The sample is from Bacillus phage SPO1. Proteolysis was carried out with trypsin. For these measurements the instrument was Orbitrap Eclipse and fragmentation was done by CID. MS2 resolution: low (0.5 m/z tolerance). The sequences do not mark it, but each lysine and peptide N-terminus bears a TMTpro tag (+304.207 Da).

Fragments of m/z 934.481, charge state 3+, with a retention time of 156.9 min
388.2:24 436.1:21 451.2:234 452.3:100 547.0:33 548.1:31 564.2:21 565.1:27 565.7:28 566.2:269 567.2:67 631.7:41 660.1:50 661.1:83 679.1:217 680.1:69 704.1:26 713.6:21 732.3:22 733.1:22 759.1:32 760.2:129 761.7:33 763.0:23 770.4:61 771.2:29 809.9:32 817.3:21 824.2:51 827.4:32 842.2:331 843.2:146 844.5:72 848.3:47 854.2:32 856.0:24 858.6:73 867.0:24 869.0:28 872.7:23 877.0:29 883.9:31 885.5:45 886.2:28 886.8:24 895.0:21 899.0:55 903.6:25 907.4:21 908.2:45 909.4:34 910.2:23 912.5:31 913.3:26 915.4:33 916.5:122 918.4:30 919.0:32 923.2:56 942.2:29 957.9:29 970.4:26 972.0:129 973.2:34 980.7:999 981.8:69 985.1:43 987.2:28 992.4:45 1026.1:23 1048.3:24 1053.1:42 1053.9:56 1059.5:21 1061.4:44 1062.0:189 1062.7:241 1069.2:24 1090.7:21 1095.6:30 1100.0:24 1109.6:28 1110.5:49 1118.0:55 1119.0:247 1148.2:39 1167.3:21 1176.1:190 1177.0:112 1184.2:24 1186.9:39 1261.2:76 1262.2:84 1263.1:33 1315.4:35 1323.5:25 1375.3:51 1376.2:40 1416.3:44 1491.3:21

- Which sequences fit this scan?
  M(ox)YLQEYINDQNQVYLDK
Posterior probability: 0.98

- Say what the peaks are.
  - 451.2: y1
- 566.2: y2
- 679.1: y3
- 842.2: y4
- 980.7: b13 2+
- 1062.0: b14 2+
- 1119.0: b15 2+
- 1176.1: b16 2+
- 661.1: y3-H2O
- 567.2: y2 isotope
- 680.1: y3 isotope
- 843.2: y4 isotope